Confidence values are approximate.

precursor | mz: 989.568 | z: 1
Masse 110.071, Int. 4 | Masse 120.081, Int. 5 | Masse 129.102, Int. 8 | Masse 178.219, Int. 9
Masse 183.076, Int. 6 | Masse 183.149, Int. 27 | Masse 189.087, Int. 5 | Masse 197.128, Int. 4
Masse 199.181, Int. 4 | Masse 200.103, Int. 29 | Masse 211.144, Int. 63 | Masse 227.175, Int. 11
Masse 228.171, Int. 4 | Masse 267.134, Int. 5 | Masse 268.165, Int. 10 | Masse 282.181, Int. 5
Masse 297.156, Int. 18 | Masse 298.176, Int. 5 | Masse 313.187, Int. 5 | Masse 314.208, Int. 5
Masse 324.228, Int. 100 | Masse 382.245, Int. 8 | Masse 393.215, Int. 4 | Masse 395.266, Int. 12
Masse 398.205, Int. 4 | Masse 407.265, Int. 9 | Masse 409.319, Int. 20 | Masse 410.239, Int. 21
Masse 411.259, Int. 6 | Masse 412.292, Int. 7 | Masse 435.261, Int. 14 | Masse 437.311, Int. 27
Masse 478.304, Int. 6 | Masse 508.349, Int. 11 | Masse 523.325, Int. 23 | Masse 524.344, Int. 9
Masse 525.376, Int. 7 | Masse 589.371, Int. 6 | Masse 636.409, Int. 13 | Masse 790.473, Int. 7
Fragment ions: 267.134 [y2+], 790.473 [y7+], 200.103 [b2+], 297.156 [b3+], 410.239 [b4+], 523.325 [b5+], 636.409 [b6+], 393.215 [b4-NH3+], 382.245 [a4+], 314.208 [internal LLS], 324.228 [internal PLL], 437.311 [internal PLLL], 524.344 [internal PLLLS], 120.081 [Imm-F]
Candidates, best first: {"AQPLLLSTF": 0.99}
Modifications: none
Elemental formula: C47H76N10O13
Monoisotopic mass: 988.5593 Da
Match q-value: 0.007
From protein: Phosphatidylinositol-glycan-specific phospholipase D (GPLD1, P80108)
Residues: 701-709
Order not fixed by the main ion series: A1-Q2, T8-F9

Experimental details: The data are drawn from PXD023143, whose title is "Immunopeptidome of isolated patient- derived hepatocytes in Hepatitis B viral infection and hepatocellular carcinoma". Taxon: Homo sapiens. Sample conditions: extract: HLA-I bound peptides (immunoprecipitation). Note that the peptides were measured with no protease digestion. These are HCD spectra acquired on Orbitrap Fusion Lumos.